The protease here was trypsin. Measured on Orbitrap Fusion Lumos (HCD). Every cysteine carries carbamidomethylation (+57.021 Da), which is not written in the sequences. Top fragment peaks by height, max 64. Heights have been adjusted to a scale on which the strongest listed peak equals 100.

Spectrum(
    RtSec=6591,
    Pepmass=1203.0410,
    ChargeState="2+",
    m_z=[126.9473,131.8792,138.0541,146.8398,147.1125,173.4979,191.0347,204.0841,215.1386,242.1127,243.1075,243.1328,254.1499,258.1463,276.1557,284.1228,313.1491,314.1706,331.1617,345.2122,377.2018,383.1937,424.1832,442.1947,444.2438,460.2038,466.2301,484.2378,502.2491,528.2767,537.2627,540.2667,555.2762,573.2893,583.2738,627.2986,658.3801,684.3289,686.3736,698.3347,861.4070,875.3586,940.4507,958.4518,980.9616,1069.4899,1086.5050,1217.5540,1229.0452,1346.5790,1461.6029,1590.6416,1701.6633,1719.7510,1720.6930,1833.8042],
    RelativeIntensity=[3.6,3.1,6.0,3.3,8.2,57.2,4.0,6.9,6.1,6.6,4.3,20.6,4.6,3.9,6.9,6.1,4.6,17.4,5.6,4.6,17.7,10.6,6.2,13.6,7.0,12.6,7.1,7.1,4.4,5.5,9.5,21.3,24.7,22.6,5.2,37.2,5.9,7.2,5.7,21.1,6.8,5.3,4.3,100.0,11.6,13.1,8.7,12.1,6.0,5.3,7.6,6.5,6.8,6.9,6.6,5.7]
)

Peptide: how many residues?
Residue count: 21.

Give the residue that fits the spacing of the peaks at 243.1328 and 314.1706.
Gap of 71.0378 observed, consistent with residue mass 71.0371 for alanine (A).

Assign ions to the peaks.
147.11,y1
276.16,y2
377.20,y3
540.27,y4
627.30,y5
698.33,y6
861.41,y7
958.45,y8
1086.51,y9
1217.55,y10
1346.58,y11
1461.60,y12
1590.64,y13
243.13,b2
314.17,b3
502.25,b5
573.29,b6
686.37,b7
258.15,y2-18
940.45,y8-18
1069.49,y9-17
1701.66,y14-18
484.24,b5-18
555.28,b6-18
215.14,a2
658.38,a7
331.16,internal-ATSA

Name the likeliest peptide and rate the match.
LEATSAIEEDEMQPYASYTEK (confidence 99%)